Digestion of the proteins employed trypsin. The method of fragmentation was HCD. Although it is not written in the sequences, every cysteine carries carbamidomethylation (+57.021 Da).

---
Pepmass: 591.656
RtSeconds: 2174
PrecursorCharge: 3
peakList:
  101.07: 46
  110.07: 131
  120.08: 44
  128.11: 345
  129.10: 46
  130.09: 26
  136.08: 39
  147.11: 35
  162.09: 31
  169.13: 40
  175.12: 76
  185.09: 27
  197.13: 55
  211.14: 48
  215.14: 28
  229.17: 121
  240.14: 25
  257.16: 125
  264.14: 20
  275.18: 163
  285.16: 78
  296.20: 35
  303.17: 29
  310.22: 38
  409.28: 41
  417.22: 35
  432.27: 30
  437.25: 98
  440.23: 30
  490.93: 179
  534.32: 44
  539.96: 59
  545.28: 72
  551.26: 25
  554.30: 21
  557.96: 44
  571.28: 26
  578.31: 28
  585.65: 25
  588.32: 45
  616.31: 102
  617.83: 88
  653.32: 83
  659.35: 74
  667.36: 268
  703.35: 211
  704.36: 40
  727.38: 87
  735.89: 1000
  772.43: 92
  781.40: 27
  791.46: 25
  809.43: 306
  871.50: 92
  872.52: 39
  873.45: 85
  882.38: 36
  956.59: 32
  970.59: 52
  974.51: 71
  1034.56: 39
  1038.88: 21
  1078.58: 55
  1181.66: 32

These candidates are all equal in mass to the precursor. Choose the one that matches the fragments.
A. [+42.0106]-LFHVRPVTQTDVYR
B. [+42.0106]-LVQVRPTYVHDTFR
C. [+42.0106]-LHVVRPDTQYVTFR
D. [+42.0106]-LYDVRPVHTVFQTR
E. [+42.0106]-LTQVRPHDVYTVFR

The peptide is [+42.0106]-LFHVRPVTQTDVYR (A).

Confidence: confident
Peak labels:
101.07 → immonium Q
110.07 → immonium H
120.08 → immonium F
128.11 → a1
136.08 → immonium Y
169.13 → int PV-CO
175.12 → y1
197.13 → int PV
275.18 → a2
285.16 → b2-H2O
303.17 → b2
437.25 → y3
440.23 → b3
490.93 → y12+++
585.65 → precursor-H2O+++
617.83 → y10++
653.32 → y5
667.36 → y11++
727.38 → y12-NH3++
735.89 → y12++
781.40 → y6
809.43 → y13++